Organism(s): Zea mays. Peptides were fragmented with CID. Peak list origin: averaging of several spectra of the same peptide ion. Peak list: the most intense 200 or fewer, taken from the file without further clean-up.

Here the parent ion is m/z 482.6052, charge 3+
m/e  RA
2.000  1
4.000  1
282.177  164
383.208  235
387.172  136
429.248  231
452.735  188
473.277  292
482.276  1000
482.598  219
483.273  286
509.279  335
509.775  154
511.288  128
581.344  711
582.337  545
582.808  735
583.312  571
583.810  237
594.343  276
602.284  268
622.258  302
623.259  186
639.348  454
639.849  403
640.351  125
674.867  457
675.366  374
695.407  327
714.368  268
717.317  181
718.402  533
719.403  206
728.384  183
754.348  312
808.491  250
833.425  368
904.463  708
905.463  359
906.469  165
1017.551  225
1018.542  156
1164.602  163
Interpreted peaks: 383.21: y3 +AHR, 581.34: y5 +VV, 718.40: y6 +H, 833.43: y7 +D, 904.46: y8 +A, 452.74: y8^2, 1017.55: y9 +I, 509.28: y9^2, 1164.60: y10 +F, 582.81: y10^2, 639.35: y11^2 +I, 674.87: y12^2 +A, 282.18: b3 +PAI, 429.25: b4 +F, 728.38: b7 +IAD, 482.60: prec^3, 509.78: y9^2 M+1, 583.31: y10^2 M+1, 583.81: y10^2 M+2, 639.85: y11^2 M+1, 640.35: y11^2 M+2, 675.37: y12^2 M+1, 719.40: y6 M+1, 905.46: y8 M+1, 906.47: y8 M+2, 1018.54: y9 M+1
Leading candidate: PAIFIADHVVAHR
Confidence: high, 99%
Close rivals: -
Modifications: none; Share of listed intensity explained: 65%; Bonds covered: 9 of 12